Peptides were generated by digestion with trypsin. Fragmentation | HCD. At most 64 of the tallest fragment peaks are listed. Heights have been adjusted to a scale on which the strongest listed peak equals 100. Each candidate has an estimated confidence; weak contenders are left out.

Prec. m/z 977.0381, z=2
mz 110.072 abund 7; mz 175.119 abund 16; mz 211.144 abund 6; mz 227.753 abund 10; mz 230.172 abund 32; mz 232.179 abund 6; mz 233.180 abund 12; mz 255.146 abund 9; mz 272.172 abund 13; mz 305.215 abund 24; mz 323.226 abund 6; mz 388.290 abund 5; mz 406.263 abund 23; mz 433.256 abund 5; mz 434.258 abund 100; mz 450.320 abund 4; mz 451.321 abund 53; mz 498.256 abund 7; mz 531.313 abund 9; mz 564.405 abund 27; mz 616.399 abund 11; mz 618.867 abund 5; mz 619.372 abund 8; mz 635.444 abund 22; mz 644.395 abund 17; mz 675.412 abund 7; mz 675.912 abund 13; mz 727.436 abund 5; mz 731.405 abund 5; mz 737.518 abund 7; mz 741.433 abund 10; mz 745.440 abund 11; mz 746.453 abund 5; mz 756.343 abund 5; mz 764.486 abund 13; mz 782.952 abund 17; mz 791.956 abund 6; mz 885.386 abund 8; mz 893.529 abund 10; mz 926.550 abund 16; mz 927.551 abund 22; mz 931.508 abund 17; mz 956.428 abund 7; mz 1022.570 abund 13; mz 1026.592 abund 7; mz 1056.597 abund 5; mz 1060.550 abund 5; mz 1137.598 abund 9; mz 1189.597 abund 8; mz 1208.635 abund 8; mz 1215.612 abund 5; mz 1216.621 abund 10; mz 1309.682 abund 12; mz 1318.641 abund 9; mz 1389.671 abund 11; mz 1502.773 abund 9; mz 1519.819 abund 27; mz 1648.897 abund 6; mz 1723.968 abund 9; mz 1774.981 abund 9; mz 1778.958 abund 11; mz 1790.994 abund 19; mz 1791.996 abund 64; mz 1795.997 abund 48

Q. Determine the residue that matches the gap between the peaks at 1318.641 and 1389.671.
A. Subtraction gives 71.030, which matches the residue mass of alanine (A) (71.037).

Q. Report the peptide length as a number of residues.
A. The peptide has 12 residues.

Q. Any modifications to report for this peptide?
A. Yes, report a TMTpro tag on the N-terminus and a TMTpro tag on K12.

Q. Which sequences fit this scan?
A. (tmtpro)-EPLTADEEEALK(tmtpro)
Probability correct: 99%

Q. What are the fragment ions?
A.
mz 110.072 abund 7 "none"; mz 175.119 abund 16 "none"; mz 211.144 abund 6 "PL internal"; mz 227.753 abund 10 "none"; mz 230.172 abund 32 "none"; mz 232.179 abund 6 "none"; mz 233.180 abund 12 "none"; mz 255.146 abund 9 "none"; mz 272.172 abund 13 "none"; mz 305.215 abund 24 "cleaved tag"; mz 323.226 abund 6 "none"; mz 388.290 abund 5 "none"; mz 406.263 abund 23 "a1"; mz 433.256 abund 5 "none"; mz 434.258 abund 100 "b1"; mz 450.320 abund 4 "none"; mz 451.321 abund 53 "y1"; mz 498.256 abund 7 "PLTAD internal"; mz 531.313 abund 9 "b2"; mz 564.405 abund 27 "y2"; mz 616.399 abund 11 "a3"; mz 618.867 abund 5 "none"; mz 619.372 abund 8 "none"; mz 635.444 abund 22 "y3"; mz 644.395 abund 17 "b3"; mz 675.412 abund 7 "none"; mz 675.912 abund 13 "none"; mz 727.436 abund 5 "b4-H2O"; mz 731.405 abund 5 "none"; mz 737.518 abund 7 "none"; mz 741.433 abund 10 "none"; mz 745.440 abund 11 "b4"; mz 746.453 abund 5 "none"; mz 756.343 abund 5 "none"; mz 764.486 abund 13 "y4"; mz 782.952 abund 17 "none"; mz 791.956 abund 6 "none"; mz 885.386 abund 8 "none"; mz 893.529 abund 10 "y5"; mz 926.550 abund 16 "none"; mz 927.551 abund 22 "none"; mz 931.508 abund 17 "b6"; mz 956.428 abund 7 "none"; mz 1022.570 abund 13 "y6"; mz 1026.592 abund 7 "none"; mz 1056.597 abund 5 "none"; mz 1060.550 abund 5 "b7"; mz 1137.598 abund 9 "y7"; mz 1189.597 abund 8 "b8"; mz 1208.635 abund 8 "y8"; mz 1215.612 abund 5 "none"; mz 1216.621 abund 10 "none"; mz 1309.682 abund 12 "y9"; mz 1318.641 abund 9 "b9"; mz 1389.671 abund 11 "b10"; mz 1502.773 abund 9 "none"; mz 1519.819 abund 27 "y11"; mz 1648.897 abund 6 "none"; mz 1723.968 abund 9 "none"; mz 1774.981 abund 9 "none"; mz 1778.958 abund 11 "none"; mz 1790.994 abund 19 "none"; mz 1791.996 abund 64 "none"; mz 1795.997 abund 48 "none"

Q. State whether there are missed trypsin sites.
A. No missed cleavages.